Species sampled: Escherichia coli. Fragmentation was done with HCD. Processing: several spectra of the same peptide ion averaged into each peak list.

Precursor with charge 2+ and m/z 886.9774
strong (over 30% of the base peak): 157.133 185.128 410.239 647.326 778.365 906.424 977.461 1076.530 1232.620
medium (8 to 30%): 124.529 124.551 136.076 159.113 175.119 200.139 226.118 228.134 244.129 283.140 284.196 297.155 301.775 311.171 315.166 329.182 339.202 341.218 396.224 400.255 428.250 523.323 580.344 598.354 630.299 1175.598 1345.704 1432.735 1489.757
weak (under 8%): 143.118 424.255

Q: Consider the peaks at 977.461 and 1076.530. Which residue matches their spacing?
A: Between the peaks lies a gap of 99.069, matching valine (V), for which the residue mass is 99.068.

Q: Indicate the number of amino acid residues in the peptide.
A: Number of residues: 17.

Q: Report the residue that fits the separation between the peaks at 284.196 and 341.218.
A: The peaks are 57.022 apart, matching glycine (G) with residue mass 57.021.

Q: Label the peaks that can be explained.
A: 175.119 (y1), 647.326 (y5), 778.365 (y6), 906.424 (y7), 977.461 (y8), 1076.530 (y9), 1175.598 (y10), 1232.620 (y11), 1345.704 (y12), 1432.735 (y13), 1489.757 (y14), 185.128 (b2), 284.196 (b3), 341.218 (b4), 428.250 (b5), 598.354 (b7), 630.299 (y5-NH3), 410.239 (b5-H2O), 523.323 (b6-H2O), 580.344 (b7-H2O), 157.133 (a2), 400.255 (a5), 226.118 (int. VGS-H2O), 244.129 (int. VGS), 315.166 (int. GSIG)

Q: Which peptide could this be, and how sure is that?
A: {"AIVGSIGVVAQMPNFNR": "99%"}